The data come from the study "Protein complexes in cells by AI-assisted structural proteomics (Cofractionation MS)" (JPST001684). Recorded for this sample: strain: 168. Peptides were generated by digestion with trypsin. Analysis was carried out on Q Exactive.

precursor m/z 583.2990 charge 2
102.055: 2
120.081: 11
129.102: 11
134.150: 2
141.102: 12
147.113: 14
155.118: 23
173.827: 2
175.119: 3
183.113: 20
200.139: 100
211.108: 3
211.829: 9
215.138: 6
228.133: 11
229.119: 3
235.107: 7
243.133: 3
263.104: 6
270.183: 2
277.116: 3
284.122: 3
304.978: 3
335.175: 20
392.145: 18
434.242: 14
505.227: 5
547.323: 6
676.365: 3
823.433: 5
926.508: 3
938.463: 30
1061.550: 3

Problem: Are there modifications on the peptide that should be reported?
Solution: No, none to report.

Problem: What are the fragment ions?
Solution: 147.113 y1 | 335.175 y3 | 434.242 y4 | 547.323 y5 | 676.365 y6 | 823.433 y7 | 938.463 y8 | 228.133 b2 | 129.102 y1-H2O | 211.108 b2-NH3 | 200.139 a2 | 215.138 EI-CO internal | 229.119 ID internal | 235.107 DF-CO internal | 243.133 EI internal | 263.104 DF internal | 277.116 FE internal | 392.145 DFE internal | 505.227 IDFE internal | 102.055 immonium E | 120.081 immonium F

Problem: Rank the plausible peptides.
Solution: NIDFEIVGMK
Reliability: 99%